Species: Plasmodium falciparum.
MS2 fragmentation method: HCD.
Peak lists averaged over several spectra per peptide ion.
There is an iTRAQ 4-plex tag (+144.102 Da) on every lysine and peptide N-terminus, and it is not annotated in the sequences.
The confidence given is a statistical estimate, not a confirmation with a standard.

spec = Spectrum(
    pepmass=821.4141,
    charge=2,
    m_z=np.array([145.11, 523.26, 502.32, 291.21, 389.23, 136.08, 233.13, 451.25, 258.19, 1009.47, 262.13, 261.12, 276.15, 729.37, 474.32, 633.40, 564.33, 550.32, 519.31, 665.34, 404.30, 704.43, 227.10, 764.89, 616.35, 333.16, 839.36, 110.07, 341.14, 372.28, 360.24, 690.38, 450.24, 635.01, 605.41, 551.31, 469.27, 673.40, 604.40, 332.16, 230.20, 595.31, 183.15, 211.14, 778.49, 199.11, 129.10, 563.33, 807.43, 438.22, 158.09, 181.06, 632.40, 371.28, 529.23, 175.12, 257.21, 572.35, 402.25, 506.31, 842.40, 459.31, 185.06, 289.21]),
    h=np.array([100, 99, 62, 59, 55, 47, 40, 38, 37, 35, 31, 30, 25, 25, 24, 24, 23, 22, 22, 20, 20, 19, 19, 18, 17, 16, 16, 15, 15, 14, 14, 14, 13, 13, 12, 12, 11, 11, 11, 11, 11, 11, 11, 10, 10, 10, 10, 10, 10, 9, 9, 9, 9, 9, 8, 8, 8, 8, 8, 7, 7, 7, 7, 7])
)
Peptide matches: {"MILMGLNSDYNAR": "99%"}
Mods: only the fixed ones
Molecular formula: C67[13C]3H116N19[15N]O21S2
Theoretical neutral mass: 1640.8136 Da
Bond coverage: 8 of 12
Peak labels: 145.11 intact tag, 523.26 y(4), 502.32 b(3), 389.23 b(2), 136.08 immonium Y, 1009.47 y(9), 276.15 b(1), 474.32 a(3), 839.36 y(7), 690.38 b(5), 158.09 y(1)-NH3, 175.12 y(1)